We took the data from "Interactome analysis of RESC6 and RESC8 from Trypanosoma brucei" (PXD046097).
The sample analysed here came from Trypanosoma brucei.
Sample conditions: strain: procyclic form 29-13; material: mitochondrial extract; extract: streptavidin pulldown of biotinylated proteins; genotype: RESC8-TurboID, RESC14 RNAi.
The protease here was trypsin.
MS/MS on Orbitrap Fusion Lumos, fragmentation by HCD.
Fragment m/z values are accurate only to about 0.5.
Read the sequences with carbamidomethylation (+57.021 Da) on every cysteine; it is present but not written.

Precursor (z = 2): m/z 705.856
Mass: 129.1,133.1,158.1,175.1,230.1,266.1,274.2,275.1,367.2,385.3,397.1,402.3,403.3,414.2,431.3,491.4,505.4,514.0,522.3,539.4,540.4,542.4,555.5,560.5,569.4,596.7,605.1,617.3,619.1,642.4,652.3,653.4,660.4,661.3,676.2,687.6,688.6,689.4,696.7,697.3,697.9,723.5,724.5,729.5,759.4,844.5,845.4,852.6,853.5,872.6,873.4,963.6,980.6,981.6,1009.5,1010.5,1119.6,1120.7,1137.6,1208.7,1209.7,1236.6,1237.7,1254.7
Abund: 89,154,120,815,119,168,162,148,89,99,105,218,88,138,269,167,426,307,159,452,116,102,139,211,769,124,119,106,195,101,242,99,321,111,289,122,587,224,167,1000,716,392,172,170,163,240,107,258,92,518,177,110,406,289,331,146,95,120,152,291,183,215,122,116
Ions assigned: 175.1 (y1+) | 274.2 (y2+) | 402.3 (y3+) | 539.4 (y4+) | 723.5 (y6+) | 852.6 (y7+) | 980.6 (y8+) | 275.1 (b2+) | 431.3 (b3+) | 759.4 (b6+) | 872.6 (b7+) | 1009.5 (b8+) | 505.4 (b8++) | 1137.6 (b9+) | 1236.6 (b10+) | 158.1 (y1-NH3+) | 385.3 (y3-NH3+) | 522.3 (y4-NH3+) | 963.6 (y8-NH3+) | 414.2 (b3-NH3+) | 133.1 (a1+) | 844.5 (a7+) | 1208.7 (a10+) | 1119.6 (y9-NH3+ or b9-H2O+) | 697.3 (prec-H2O++) | 540.4 (y4+ 13C) | 724.5 (y6+ 13C) | 853.5 (y7+ 13C) | 873.4 (b7+ 13C) | 981.6 (y8+ 13C) | 1010.5 (b8+ 13C) | 1237.7 (b10+ 13C)
Peptide candidates:
1. CNRQEAIHQVR (confidence 99%)
Elemental formula: C56H95N23O18S
Monoisotopic mass: 1409.6946 Da
Matched intensity: 56%
Backbone bonds with an ion: 9 of 10
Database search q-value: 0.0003
From protein: Acetyl-CoA carboxylase, putative (Tb08.10K10.720, Q57YR7)
Protein positions: 857-867
Organism: Trypanosoma brucei
Neutral mass: 1409.697 Da